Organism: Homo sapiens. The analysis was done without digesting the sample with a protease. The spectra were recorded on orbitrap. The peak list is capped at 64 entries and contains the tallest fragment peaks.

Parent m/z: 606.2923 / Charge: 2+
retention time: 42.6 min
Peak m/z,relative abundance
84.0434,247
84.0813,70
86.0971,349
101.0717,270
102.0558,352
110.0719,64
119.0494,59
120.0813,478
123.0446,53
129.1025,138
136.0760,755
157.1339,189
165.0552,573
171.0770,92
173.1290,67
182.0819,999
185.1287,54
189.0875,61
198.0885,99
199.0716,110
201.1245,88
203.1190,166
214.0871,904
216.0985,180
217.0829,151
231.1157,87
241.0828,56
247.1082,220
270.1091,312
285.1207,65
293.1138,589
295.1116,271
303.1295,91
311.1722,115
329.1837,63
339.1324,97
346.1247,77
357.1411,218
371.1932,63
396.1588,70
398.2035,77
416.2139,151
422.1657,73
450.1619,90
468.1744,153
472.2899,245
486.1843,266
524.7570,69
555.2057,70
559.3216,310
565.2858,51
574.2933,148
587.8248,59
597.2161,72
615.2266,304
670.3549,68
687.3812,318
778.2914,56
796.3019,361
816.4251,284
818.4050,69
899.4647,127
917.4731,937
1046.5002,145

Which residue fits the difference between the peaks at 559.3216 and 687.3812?
Difference 128.0596, in line with glutamine (Q) (residue mass 128.0586).

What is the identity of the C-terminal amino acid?
Valine, written V.

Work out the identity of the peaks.
Imm-E-H2O = 84.0434, Imm-Q = 101.0717, Imm-E = 102.0558, Imm-F = 120.0813, b_2-CH4SO = 231.1157, b_2 = 295.1116, b_3 = 396.1588, y_4 = 472.2899, y_5 = 559.3216, prec-CH4SO++ = 574.2933, y_6-NH3 = 670.3549, y_6 = 687.3812, y_7 = 816.4251, y_8-H2O = 899.4647, y_8 = 917.4731, y_9-H2O = 1046.5002

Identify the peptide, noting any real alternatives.
FM(+15.99)TEQSPTRV [very strong, 99%]

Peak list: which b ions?
b2 and b3.

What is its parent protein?
Beta-glucuronidase (GUSB, P08236), residues 592 to 601.

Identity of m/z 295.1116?
The signal at m/z 295.1116 is annotated b_2: the first 2 residues (FM), charge 1+.